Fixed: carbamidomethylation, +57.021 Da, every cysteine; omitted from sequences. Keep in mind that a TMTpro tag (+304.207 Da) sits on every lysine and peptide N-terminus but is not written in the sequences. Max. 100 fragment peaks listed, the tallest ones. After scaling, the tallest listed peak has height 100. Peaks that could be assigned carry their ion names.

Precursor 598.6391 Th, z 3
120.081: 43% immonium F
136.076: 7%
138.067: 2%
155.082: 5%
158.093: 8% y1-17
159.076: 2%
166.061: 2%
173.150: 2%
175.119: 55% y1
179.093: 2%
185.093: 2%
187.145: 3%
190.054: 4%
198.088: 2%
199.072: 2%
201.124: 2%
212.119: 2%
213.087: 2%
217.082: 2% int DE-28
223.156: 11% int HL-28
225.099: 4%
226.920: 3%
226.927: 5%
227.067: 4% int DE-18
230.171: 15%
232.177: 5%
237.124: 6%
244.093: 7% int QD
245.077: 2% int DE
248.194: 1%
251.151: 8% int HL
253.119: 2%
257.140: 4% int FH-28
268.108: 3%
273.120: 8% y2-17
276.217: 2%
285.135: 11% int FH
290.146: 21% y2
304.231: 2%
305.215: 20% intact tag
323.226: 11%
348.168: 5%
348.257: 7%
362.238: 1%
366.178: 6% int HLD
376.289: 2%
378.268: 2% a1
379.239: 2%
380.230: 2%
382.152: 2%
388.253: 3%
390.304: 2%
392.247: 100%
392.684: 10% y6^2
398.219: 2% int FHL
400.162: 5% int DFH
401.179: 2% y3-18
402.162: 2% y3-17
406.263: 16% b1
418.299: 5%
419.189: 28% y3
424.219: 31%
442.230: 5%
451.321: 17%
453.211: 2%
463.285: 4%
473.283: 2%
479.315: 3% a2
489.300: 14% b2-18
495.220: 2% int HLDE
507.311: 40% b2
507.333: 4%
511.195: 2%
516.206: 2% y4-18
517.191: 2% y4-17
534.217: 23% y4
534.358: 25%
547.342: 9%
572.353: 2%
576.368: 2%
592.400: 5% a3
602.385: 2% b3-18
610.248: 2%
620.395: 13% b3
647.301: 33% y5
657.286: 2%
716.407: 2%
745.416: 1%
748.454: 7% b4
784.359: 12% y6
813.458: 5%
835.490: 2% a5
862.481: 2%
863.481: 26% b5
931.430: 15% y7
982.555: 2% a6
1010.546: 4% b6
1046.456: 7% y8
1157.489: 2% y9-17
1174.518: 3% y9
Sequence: TTLQDFHLDEDR
Est. probability: 0.99
Competing matches: none in contention
Modifications: only the fixed ones
Molecular formula: C71[13C]7H121N19[15N]2O27
Precursor error: +2.1 ppm
Backbone bonds with an ion: 11 of 11
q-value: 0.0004
From protein: Alpha-2 antiplasmin (Serpinf1, Q68G45)
Residues: 226-237
Order not shown by the fragments: none

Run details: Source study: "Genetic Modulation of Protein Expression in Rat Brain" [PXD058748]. The sample was obtained from Rattus norvegicus. The protease used was trypsin. Fragmentation was carried out by HCD, with Orbitrap Fusion as the instrument.